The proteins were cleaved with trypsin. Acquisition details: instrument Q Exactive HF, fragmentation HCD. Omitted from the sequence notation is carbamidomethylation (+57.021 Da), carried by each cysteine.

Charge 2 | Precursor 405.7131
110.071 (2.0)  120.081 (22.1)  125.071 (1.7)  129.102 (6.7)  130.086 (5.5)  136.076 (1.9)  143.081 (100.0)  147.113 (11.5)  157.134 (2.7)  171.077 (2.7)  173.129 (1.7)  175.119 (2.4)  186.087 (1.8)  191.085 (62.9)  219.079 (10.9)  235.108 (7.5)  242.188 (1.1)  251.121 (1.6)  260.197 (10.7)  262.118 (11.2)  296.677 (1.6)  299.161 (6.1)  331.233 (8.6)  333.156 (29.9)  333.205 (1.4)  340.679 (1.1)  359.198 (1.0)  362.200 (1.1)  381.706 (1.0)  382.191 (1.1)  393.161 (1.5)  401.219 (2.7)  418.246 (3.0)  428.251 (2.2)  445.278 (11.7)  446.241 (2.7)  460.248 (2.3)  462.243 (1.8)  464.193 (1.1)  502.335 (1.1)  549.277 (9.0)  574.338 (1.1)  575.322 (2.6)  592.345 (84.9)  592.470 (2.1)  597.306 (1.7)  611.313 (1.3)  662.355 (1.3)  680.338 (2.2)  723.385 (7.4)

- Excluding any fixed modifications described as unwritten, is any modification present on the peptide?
  No.

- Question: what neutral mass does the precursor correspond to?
  809.412 Da, calculated as (m/z − 1.00728) × 2.

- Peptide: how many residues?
  Number of residues: 7.

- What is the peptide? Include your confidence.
  SMFNALK - secure

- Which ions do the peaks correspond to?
  147.113: y1, 260.197: y2, 331.233: y3, 445.278: y4, 592.345: y5, 296.677: y5(2+), 723.385: y6, 362.200: y6(2+), 219.079: b2, 129.102: y1-H2O, 130.086: y1-NH3, 242.188: y2-H2O, 428.251: y4-NH3, 575.322: y5-NH3, 191.085: a2, 186.087: int NA, 262.118: int FN, 333.156: int FNA, 393.161: int MFN, 446.241: int FNAL, 464.193: int MFNA, 120.081: imm. F

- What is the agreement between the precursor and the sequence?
  The computed m/z is 405.7126; the error is therefore +1.3 ppm.